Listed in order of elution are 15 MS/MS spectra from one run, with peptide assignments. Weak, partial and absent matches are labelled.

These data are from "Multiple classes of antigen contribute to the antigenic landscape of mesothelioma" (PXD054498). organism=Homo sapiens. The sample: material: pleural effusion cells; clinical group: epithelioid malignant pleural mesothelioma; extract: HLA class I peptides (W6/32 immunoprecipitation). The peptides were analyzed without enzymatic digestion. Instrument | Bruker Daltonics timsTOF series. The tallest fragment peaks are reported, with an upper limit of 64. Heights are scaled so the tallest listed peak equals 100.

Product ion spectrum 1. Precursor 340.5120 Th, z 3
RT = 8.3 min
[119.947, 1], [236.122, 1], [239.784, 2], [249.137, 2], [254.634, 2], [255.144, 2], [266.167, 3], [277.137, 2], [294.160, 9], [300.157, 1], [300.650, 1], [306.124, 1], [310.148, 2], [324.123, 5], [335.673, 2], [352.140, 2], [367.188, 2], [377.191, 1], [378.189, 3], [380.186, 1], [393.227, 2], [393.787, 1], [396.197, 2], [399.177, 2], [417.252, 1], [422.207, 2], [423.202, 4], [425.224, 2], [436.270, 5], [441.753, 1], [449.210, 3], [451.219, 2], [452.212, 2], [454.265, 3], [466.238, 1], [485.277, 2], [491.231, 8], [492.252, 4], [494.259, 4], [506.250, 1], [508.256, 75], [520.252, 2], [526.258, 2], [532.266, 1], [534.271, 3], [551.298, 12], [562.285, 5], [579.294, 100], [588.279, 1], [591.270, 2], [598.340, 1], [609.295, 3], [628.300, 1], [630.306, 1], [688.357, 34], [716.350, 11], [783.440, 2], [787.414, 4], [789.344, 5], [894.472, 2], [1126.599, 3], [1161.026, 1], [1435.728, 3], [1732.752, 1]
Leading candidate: RHVDAHATL 98%
Mods: none
Bond coverage: 6 of 8
Order not shown by the fragments: R1-H2, T8-L9
Annotated peaks: 254.634 [b4^2] | 266.167 [a2] | 277.137 [b2-17] | 294.160 [b2] | 310.148 [internal HAT] | 324.123 [internal DAH] | 393.227 [b3] | 423.202 [y8-18^2] | 491.231 [b4-17] | 494.259 [y5-18] | 508.256 [b4] | 551.298 [a5] | 562.285 [b5-17] | 579.294 [b5] | 609.295 [y6-18] | 688.357 [a6] | 716.350 [b6] | 787.414 [b7]

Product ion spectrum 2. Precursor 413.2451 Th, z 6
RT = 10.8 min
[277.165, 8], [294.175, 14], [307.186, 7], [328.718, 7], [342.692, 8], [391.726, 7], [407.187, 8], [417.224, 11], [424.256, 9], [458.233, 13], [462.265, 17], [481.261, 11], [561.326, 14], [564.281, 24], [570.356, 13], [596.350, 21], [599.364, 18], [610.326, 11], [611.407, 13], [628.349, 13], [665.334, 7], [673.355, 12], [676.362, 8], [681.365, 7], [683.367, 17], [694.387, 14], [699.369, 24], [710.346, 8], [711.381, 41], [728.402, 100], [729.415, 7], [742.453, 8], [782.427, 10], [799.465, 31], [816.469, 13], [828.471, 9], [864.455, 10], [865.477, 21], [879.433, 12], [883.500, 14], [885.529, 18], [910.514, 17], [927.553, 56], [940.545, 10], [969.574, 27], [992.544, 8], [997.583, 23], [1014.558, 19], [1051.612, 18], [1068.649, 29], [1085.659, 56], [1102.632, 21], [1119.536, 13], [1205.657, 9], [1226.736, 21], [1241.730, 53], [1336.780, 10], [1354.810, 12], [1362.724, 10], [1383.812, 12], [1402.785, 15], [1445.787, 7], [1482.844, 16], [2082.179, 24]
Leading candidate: TARRKDAKSVKIKKNKDNVKF 99%
Mods: none
Bond coverage: 11 of 20
Order not shown by the fragments: T1-K5, V10-K11, N15-N18, K20-F21
Annotated peaks: 277.165 [y2-17] | 294.175 [y2] | 307.186 [b5^2] | 391.726 [b7-17^2] | 596.350 [b5-17] | 711.381 [b6-17] | 728.402 [b6] | 729.415 [b6 isotope] | 782.427 [b7-17] | 799.465 [b7] | 864.455 [y7] | 865.477 [y15-17^2] | 910.514 [b8-17] | 927.553 [b8] | 992.544 [y8] | 997.583 [b9-17] | 1014.558 [b9] | 1102.632 [y9-18] | 1241.730 [b11] | 1336.780 [b12-18] | 1354.810 [b12] | 2082.179 [b18]

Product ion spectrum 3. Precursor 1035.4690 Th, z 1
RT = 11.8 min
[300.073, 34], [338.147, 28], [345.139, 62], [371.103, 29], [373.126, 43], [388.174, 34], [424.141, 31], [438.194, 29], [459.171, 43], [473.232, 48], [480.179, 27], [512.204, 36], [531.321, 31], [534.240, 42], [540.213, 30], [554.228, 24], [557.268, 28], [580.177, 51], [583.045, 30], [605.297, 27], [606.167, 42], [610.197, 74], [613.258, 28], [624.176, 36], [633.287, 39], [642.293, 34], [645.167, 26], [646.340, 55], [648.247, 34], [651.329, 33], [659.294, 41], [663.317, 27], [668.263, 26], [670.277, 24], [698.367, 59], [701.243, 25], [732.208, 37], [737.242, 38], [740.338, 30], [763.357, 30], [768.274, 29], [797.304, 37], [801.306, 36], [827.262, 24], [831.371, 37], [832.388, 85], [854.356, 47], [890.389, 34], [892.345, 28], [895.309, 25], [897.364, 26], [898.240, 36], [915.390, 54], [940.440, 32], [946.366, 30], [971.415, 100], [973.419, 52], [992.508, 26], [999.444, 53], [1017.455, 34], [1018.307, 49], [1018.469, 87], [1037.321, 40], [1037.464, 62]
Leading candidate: DTQKEGTAW 90%
Mods: none
Bond coverage: 4 of 8
Order not shown by the fragments: D1-Q3, E5-G6, T7-A8
Annotated peaks: 345.139 [b3] | 473.232 [b4] | 642.293 [b6-17] | 659.294 [b6] | 831.371 [b8] | 1017.455 [prec-18] | 1018.469 [prec-17]

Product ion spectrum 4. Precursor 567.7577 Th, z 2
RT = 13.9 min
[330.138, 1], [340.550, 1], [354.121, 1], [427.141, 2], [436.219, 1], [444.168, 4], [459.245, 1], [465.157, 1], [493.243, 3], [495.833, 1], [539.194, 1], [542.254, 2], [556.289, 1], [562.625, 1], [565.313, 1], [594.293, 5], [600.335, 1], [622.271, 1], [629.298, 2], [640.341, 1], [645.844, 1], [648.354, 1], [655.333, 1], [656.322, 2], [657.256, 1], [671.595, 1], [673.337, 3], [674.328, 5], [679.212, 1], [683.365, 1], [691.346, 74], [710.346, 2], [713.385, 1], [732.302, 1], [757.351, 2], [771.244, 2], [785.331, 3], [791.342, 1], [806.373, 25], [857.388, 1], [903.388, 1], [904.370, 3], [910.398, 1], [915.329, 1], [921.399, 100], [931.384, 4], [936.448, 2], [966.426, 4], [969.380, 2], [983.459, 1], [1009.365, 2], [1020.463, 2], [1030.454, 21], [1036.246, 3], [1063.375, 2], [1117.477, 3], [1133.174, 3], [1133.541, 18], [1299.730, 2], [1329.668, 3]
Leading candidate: NVDDPTGNFR 99%
Mods: none
Bond coverage: 7 of 9
Order not shown by the fragments: N8-R10
Annotated peaks: 427.141 [b4-17] | 436.219 [y3] | 444.168 [b4] | 493.243 [y4] | 594.293 [y5] | 673.337 [y6-18] | 674.328 [y6-17] | 691.346 [y6] | 806.373 [y7] | 903.388 [y8-18] | 904.370 [y8-17] | 921.399 [y8] | 1020.463 [y9]

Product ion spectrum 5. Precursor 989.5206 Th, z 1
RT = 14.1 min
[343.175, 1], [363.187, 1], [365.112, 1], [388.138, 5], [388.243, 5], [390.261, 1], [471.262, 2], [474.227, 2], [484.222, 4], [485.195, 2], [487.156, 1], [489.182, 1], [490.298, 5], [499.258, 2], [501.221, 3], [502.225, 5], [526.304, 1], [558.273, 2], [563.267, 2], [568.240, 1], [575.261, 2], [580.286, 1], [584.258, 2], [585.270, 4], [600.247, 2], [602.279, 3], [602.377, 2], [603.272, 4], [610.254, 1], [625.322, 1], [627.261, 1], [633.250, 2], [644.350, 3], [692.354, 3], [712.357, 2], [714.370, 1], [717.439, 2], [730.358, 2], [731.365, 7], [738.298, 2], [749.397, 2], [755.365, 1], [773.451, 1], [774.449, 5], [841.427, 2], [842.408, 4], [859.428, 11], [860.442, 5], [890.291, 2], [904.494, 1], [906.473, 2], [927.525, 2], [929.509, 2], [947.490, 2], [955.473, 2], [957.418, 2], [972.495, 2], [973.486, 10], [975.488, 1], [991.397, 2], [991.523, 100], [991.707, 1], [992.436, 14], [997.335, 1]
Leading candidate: SEGNITKQL 90%
Mods: none
Bond coverage: 5 of 8
Order not shown by the fragments: S1-E2, G3-N4, Q8-L9
Annotated peaks: 388.138 [b4] | 388.243 [y3] | 501.221 [b5] | 584.258 [b6-18] | 602.377 [y5] | 712.357 [b7-18] | 730.358 [b7] | 773.451 [y7] | 972.495 [prec-17]

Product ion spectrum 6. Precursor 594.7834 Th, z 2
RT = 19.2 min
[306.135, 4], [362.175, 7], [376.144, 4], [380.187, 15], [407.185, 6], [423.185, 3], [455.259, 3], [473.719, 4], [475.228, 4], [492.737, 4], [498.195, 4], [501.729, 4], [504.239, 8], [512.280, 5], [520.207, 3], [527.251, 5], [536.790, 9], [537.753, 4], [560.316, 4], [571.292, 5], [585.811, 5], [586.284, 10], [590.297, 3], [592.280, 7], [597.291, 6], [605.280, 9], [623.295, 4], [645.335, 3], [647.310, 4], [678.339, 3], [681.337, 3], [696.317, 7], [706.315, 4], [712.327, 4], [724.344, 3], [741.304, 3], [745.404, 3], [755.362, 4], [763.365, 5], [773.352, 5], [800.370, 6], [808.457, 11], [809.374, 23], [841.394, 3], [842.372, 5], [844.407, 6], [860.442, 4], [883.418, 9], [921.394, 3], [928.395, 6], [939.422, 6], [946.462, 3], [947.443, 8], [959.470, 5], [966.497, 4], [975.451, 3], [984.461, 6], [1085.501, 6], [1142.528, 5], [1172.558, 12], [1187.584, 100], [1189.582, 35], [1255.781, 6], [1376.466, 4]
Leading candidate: ELHPDYKTW 99%
Mods: none
Bond coverage: 6 of 8
Order not shown by the fragments: E1-L2, Y6-K7
Annotated peaks: 306.135 [y2] | 362.175 [b3-18] | 376.144 [internal PDY] | 380.187 [b3] | 407.185 [internal DYK] | 473.719 [y7^2] | 492.737 [b8^2] | 504.239 [internal PDYK] | 586.284 [prec-17^2] | 592.280 [b5] | 597.291 [y4] | 605.280 [internal PDYKT] | 712.327 [y5] | 809.374 [y6] | 883.418 [b7] | 928.395 [y7-18] | 946.462 [y7] | 966.497 [b8-18] | 984.461 [b8]

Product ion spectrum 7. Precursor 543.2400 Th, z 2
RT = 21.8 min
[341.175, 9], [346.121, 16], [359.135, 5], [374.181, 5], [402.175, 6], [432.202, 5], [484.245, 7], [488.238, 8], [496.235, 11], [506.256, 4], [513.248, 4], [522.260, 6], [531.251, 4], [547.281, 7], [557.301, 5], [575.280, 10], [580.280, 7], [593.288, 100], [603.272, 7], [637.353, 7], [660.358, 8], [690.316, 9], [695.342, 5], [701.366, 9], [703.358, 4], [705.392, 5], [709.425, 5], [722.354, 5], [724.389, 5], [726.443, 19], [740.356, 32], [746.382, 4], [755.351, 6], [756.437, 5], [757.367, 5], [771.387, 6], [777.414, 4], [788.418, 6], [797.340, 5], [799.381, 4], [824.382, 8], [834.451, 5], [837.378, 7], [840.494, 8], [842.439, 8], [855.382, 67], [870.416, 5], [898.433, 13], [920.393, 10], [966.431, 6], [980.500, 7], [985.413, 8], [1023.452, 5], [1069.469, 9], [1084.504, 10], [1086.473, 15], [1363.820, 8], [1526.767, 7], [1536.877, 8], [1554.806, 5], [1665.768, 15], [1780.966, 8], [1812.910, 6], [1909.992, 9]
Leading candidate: TEDFPKDSF 99%
Mods: none
Bond coverage: 5 of 8
Order not shown by the fragments: T1-E2, K6-S8
Annotated peaks: 341.175 [internal PKD] | 346.121 [b3] | 496.235 [y4] | 575.280 [y5-18] | 593.288 [y5] | 740.356 [y6] | 837.378 [y7-18] | 855.382 [y7] | 920.393 [b8]

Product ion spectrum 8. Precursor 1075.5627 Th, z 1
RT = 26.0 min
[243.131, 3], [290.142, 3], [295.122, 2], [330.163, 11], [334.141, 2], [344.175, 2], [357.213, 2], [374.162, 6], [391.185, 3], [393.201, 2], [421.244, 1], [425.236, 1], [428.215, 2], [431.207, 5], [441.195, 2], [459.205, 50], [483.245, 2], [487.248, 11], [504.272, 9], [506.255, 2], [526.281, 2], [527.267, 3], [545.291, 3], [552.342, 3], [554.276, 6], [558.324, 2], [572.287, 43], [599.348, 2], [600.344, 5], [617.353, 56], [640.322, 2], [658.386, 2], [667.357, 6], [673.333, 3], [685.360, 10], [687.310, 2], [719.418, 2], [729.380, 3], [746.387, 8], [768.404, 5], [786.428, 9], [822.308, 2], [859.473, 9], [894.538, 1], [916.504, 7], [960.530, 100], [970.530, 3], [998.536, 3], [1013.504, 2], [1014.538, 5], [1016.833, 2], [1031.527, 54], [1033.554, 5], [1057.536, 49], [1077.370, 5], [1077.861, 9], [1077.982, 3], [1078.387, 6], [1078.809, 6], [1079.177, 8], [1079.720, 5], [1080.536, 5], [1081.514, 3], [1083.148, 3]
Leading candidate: DTIEIITDR 99%
Mods: none
Bond coverage: 7 of 8
Order not shown by the fragments: D8-R9
Annotated peaks: 243.131 [internal IE] | 290.142 [y2] | 330.163 [b3] | 344.175 [internal TIE] | 391.185 [y3] | 431.207 [a4] | 441.195 [b4-18] | 459.205 [b4] | 487.248 [y4-17] | 504.272 [y4] | 554.276 [b5-18] | 572.287 [b5] | 599.348 [y5-18] | 600.344 [y5-17] | 617.353 [y5] | 667.357 [b6-18] | 685.360 [b6] | 729.380 [y6-17] | 746.387 [y6] | 768.404 [b7-18] | 786.428 [b7] | 859.473 [y7] | 960.530 [y8] | 1057.536 [prec-18]

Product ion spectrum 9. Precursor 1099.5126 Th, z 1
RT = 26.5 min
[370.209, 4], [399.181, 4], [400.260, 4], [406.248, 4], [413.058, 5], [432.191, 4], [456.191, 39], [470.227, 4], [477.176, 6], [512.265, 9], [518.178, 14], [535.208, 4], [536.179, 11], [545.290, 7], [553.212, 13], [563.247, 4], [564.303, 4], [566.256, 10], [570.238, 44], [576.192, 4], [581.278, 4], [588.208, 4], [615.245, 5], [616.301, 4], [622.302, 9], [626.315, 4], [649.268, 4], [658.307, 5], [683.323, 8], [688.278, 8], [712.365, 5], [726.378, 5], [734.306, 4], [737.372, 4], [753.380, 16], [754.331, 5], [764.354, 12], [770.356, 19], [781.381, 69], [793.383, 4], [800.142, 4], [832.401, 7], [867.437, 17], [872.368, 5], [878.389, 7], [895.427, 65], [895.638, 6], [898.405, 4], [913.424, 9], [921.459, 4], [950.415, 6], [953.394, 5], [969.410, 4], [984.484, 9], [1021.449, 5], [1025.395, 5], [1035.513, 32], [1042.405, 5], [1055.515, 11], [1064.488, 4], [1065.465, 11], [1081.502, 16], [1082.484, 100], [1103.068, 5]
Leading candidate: DTISINHNW 99%
Mods: none
Bond coverage: 7 of 8
Order not shown by the fragments: T2-I3
Annotated peaks: 399.181 [b4-18] | 456.191 [y3] | 512.265 [b5-18] | 553.212 [y4-17] | 570.238 [y4] | 626.315 [b6-18] | 683.323 [y5] | 753.380 [a7] | 764.354 [b7-17] | 770.356 [y6] | 781.381 [b7] | 867.437 [a8] | 878.389 [b8-17] | 895.427 [b8] | 984.484 [y8] | 1081.502 [prec-18] | 1082.484 [prec-17]

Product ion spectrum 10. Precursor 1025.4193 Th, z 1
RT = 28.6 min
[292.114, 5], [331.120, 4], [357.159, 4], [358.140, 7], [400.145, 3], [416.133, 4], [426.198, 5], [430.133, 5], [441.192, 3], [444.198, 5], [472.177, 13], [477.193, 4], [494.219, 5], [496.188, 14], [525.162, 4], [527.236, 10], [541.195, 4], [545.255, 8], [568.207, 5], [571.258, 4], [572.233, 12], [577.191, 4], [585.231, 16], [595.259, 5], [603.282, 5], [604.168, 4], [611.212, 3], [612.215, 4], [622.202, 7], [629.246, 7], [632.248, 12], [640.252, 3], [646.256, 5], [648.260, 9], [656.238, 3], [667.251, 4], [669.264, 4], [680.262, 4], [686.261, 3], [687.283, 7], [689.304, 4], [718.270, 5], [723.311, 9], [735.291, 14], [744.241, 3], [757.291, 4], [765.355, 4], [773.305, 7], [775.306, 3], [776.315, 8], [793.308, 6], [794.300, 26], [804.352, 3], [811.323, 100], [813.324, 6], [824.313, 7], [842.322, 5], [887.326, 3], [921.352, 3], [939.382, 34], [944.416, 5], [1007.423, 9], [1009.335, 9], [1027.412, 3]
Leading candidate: DVPEMNSSF 99%
Mods: none
Bond coverage: 5 of 8
Order not shown by the fragments: D1-V2, P3-E4, S8-F9
Annotated peaks: 358.140 [internal PEM] | 441.192 [b4] | 472.177 [internal PEMN] | 568.207 [y5-17] | 572.233 [b5] | 585.231 [y5] | 686.261 [b6] | 773.305 [b7] | 793.308 [y7-18] | 794.300 [y7-17] | 811.323 [y7] | 842.322 [b8-18] | 1007.423 [prec-18]

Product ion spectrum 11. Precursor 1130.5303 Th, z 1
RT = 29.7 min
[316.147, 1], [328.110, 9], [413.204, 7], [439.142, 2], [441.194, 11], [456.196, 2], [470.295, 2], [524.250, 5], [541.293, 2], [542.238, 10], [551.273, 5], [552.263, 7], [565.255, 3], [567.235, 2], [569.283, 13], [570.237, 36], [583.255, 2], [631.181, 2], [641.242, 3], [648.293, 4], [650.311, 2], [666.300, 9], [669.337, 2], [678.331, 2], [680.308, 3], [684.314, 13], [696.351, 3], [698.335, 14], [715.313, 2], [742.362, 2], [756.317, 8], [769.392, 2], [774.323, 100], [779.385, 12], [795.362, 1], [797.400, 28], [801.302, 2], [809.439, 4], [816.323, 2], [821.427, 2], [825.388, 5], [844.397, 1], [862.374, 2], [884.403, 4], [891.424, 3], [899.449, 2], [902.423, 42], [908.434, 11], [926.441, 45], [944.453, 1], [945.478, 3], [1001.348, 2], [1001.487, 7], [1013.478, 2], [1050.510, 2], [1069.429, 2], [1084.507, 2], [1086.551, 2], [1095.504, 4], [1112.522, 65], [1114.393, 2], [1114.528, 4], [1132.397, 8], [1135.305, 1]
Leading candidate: EVKPDDLEW 99%
Mods: none
Bond coverage: 7 of 8
Order not shown by the fragments: P4-D5
Annotated peaks: 328.110 [internal PDD] | 441.194 [internal PDDL] | 541.293 [a5] | 551.273 [b5-18] | 552.263 [b5-17] | 569.283 [b5] | 570.237 [internal PDDLE] | 666.300 [b6-18] | 684.314 [b6] | 756.317 [y6-18] | 774.323 [y6] | 779.385 [b7-18] | 797.400 [b7] | 884.403 [y7-18] | 902.423 [y7] | 908.434 [b8-18] | 926.441 [b8] | 1001.487 [y8] | 1112.522 [prec-18]

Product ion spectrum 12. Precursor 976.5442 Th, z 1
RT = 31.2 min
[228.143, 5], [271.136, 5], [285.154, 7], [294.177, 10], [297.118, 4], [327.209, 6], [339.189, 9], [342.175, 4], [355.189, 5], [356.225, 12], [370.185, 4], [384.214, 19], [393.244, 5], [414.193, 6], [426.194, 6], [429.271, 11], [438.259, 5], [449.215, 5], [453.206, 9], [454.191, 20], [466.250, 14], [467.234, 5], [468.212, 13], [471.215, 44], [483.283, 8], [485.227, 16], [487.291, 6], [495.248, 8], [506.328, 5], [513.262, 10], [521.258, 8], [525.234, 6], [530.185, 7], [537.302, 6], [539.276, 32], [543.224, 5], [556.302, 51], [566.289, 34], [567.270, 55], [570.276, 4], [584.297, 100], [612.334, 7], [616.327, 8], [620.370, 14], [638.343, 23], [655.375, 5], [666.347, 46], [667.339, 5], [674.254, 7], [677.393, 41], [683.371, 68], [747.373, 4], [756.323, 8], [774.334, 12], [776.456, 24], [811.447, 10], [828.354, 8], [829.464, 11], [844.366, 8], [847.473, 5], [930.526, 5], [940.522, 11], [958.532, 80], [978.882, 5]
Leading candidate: EAVGNIVKF 99%
Mods: none
Bond coverage: 7 of 8
Order not shown by the fragments: E1-A2
Annotated peaks: 271.136 [internal VGN] | 285.154 [internal GNI] | 294.177 [y2] | 342.175 [internal AVGN] | 384.214 [internal VGNI] | 393.244 [y3] | 453.206 [b5-18] | 454.191 [b5-17] | 471.215 [b5] | 506.328 [y4] | 556.302 [a6] | 566.289 [b6-18] | 567.270 [b6-17] | 584.297 [b6] | 620.370 [y5] | 655.375 [a7] | 666.347 [b7-17] | 667.339 [b7-17 isotope] | 677.393 [y6] | 683.371 [b7] | 776.456 [y7] | 811.447 [b8] | 958.532 [prec-18]

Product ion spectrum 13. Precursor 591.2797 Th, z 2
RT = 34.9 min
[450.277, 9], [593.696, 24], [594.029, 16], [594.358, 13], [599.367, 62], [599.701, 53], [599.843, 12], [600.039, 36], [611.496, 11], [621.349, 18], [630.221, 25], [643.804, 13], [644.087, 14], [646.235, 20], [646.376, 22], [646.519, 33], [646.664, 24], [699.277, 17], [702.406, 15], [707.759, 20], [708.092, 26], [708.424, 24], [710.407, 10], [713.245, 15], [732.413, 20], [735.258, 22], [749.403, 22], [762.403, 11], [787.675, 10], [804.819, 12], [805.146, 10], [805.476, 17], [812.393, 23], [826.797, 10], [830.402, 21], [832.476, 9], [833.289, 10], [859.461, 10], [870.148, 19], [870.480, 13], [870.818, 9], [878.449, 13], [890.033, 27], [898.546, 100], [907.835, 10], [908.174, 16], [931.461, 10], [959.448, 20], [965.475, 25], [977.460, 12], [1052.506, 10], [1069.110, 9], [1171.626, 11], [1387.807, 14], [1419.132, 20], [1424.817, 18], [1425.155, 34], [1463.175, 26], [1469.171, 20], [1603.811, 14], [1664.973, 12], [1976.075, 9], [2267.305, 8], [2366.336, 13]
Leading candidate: ESSEQRLFW 90%
Mods: none
Bond coverage: 6 of 8
Order not shown by the fragments: R6-F8
Annotated peaks: 621.349 [y4] | 749.403 [y5] | 878.449 [y6] | 959.448 [b8-18] | 965.475 [y7] | 977.460 [b8] | 1052.506 [y8]

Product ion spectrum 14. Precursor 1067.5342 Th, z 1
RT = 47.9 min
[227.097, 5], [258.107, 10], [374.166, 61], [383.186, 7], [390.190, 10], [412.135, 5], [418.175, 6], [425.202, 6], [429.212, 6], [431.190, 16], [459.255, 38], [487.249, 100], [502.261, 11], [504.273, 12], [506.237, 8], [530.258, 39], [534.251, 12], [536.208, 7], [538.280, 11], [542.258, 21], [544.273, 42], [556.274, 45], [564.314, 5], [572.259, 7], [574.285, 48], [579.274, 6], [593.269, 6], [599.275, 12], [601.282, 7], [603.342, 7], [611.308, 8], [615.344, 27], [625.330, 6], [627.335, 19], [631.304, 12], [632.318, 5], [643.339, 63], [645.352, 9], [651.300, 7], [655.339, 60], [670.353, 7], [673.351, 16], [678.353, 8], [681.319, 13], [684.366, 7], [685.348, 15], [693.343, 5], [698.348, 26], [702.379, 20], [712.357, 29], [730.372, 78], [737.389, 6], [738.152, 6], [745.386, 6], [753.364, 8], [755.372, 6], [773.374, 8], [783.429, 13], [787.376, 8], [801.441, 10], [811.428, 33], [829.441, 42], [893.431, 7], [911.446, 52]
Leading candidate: GVPEFISVGY 99%
Mods: none
Bond coverage: 6 of 9
Order not shown by the fragments: G1-V2, P3-E4, G9-Y10
Annotated peaks: 374.166 [internal PEF] | 383.186 [b4] | 425.202 [y4] | 487.249 [internal PEFI] | 502.261 [a5] | 530.258 [b5] | 538.280 [y5] | 574.285 [internal PEFIS] | 615.344 [a6] | 625.330 [b6-18] | 643.339 [b6] | 673.351 [internal PEFISV] | 685.348 [y6] | 702.379 [a7] | 712.357 [b7-18] | 730.372 [b7] | 801.441 [a8] | 811.428 [b8-18] | 829.441 [b8] | 893.431 [y8-18] | 911.446 [y8]

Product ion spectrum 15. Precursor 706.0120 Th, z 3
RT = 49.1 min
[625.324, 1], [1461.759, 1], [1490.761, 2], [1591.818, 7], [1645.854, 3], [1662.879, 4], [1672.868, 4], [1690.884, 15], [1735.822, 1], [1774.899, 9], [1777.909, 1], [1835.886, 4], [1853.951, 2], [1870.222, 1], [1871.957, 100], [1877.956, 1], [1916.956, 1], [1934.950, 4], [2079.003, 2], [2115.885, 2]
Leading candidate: DEPPQSPWDRVKDLATVY 60%
Annotated peaks: 1645.854 [b14-18] | 1774.899 [y15] | 1835.886 [b16] | 1853.951 [y16-18] | 1871.957 [y16] | 1916.956 [b17-18] | 1934.950 [b17]